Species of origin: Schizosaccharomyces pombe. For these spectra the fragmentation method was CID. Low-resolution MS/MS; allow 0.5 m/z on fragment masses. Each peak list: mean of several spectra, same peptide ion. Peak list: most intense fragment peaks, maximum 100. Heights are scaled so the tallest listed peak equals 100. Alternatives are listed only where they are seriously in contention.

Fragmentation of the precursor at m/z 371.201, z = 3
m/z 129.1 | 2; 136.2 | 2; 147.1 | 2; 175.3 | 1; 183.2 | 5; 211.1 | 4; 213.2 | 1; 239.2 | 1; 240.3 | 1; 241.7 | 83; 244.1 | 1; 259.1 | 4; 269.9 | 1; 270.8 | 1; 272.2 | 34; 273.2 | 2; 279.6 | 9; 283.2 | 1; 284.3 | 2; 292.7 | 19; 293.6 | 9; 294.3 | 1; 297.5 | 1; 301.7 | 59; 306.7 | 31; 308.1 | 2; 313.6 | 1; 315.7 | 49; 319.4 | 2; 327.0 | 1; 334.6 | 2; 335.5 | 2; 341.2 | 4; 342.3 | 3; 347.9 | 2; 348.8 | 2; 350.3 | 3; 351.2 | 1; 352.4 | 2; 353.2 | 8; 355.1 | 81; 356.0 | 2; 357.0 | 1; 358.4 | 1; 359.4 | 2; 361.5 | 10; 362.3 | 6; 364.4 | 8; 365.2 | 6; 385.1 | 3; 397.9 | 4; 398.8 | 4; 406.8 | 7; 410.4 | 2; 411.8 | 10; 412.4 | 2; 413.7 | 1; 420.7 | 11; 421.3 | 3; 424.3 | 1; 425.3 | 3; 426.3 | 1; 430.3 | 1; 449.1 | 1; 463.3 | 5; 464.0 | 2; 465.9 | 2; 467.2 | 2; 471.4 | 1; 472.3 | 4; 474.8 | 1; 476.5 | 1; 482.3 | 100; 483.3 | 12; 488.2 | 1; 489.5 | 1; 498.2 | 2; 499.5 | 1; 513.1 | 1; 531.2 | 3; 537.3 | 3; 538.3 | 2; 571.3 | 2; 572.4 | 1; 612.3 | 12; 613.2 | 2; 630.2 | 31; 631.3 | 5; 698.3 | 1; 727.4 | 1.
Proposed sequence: YEHTVPIPR (confidence 0.99)
PTMs: none; Formula: C51H78N14O14; Protein match: Dolichyl-diphosphooligosaccharide--protein glycosyltransferase subunit 1 (ost1, Q10176); Protein's organism: Schizosaccharomyces pombe; Order not fixed by the main ion series: Y1-E2, H3-T4, P8-R9
Fragment annotation: 482.3 y4, 241.7 y4 2+, 355.1 b6-H2O 2+, 315.7 b5 2+, 272.2 y2, 630.2 b5, 306.7 b5-H2O 2+, 612.3 b5-H2O, 483.3 y4 isotope, 420.7 b7 2+, 411.8 b7-H2O 2+, 631.3 b5 isotope, 531.2 b4, 385.1 y3, 613.2 b5-H2O isotope, 410.4 y7 2+